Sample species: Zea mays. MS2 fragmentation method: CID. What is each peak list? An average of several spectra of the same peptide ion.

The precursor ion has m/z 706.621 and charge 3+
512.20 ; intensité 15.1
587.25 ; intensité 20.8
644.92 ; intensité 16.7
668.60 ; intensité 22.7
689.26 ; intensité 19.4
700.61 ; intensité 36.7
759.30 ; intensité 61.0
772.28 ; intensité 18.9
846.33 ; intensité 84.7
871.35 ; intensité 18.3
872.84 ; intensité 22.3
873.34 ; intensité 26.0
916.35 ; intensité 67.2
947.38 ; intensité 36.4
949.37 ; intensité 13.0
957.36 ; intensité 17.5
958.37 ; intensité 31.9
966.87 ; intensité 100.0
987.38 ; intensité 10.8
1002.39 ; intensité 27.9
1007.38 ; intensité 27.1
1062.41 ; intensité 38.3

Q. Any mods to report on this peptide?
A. Nope.

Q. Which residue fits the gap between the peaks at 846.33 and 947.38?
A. Difference 101.05, in line with threonine (T) (residue mass 101.05).

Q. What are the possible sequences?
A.
1. NATSADHMEVDTSGDDMGHK	high

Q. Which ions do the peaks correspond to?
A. 587.25 is y5+, 644.92 is y18+++, 668.60 is y19+++, 700.61 is parent-H2O+++, 759.30 is y7+, 846.33 is y8+, 872.84 is y16++, 873.34 is y16++ isotope, 916.35 is y17++, 947.38 is y9+, 957.36 is b9+, 958.37 is y18-NH3++, 966.87 is y18++, 1002.39 is y19++, 1062.41 is y10+